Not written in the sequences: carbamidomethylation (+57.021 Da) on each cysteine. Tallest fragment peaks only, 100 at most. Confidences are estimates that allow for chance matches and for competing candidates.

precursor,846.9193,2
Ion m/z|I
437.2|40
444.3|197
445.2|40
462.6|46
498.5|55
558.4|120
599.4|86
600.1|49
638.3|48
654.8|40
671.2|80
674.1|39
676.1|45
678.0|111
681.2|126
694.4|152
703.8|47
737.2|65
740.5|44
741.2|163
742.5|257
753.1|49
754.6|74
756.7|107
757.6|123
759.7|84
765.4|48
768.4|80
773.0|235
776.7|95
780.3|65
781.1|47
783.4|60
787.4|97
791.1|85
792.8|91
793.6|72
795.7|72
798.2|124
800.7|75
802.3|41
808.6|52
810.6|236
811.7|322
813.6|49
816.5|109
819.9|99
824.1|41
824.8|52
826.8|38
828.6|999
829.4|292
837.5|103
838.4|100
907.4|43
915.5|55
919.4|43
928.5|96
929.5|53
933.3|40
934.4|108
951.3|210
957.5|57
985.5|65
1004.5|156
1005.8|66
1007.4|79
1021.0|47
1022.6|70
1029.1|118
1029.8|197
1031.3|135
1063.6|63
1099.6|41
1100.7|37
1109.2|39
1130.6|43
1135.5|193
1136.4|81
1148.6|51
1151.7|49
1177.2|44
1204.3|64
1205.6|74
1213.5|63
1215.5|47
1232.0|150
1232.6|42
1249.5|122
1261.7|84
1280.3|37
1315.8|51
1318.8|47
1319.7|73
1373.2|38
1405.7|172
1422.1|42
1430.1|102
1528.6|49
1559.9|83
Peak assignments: 444.3 is y4, 558.4 is y5 +N, 742.5 is y7 +AI, 813.6 is y8 +A, 928.5 is y9 +D, 1130.6 is y11 +TT, 1405.7 is y14 +SST, 811.7 is y16++ +DT, 765.4 is b8, 951.3 is b10 +DA, 1135.5 is b12 +AI, 1249.5 is b13 +N, 694.4 is y14-H2O++, 933.3 is b10-H2O, 1004.5 is b11-H2O, 1232.6 is b13-NH3, 1528.6 is b16-H2O, 445.2 is y4 M+1, 929.5 is y9 M+1, 1136.4 is b12 M+1
Putative peptide: ADTSSTTTDAAINPSIK (0.99)
Mods: none
Calculated mass: 1691.8214 Da
Backbone bonds with an ion: 8 of 16
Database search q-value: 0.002
Protein match: Iron-binding zinc finger CDGSH type domain-containing protein (KP509_15G074000, A0A8T2T656)
Protein positions: 50-66
Precursor neutral mass: 1691.824 Da
Peptide ends: one end was not made by the enzyme

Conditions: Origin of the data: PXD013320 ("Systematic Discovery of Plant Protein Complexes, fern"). The sample was prepared from Ceratopteris richardii. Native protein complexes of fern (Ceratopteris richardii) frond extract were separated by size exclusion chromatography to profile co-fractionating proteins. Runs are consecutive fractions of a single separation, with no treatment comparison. Conditions of this sample: run type: fraction series; material: frond extract; extract: native extract, size exclusion chromatography. Digestion of the proteins employed trypsin. The instrument was Orbitrap Fusion. The fragment scans are low resolution (about ±0.5 m/z).